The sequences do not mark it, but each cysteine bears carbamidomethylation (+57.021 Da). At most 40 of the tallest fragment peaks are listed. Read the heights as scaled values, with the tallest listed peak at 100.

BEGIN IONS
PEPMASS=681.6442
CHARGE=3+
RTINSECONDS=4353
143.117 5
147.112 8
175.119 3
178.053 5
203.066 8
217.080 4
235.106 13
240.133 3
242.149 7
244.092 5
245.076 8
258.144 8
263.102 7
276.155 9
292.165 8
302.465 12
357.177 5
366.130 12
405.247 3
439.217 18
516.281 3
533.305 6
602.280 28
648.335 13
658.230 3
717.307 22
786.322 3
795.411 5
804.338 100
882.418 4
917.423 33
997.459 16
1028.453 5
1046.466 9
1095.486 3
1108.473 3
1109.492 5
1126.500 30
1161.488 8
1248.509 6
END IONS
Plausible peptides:
#1 YKLQDFSDQ[Deamidated]LSDYYEK | firm, 99%
Formula: C93H131N19O33 | Error: -2.4 ppm | Bond coverage: 13 of 15 | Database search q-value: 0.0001 | Protein match: Apolipoprotein B-100 (APOB, P04114) | Position in protein: 4497-4512 | Organism: Homo sapiens | Stretches of unproven order: Y1-K2, F6-S7
Peak assignments:
147.112: y1
203.066: internal-SD
217.080: internal-DQ[Deamidated]-CO
235.106: internal-FS
242.149: internal-LQ
244.092: internal-QD
245.076: internal-DQ[Deamidated]
258.144: y2-H2O
263.102: internal-DF
276.155: y2
292.165: b2
357.177: internal-LQD
366.130: internal-SDY
405.247: b3
439.217: y3
516.281: b4-NH3
533.305: b4
602.280: y4
648.335: b5
717.307: y5
786.322: y6-H2O
804.338: y6
917.423: y7
997.459: b8
1028.453: y8-H2O
1046.466: y8
1126.500: b9
1161.488: y9

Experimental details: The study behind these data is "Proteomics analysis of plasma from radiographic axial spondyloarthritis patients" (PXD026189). The sample derives from Homo sapiens. Conditions of this sample: material: depleted plasma; treatment: adalimumab; clinical group: axial spondyloarthritis, non-responder. The protease here was trypsin. Measured on Q Exactive HF.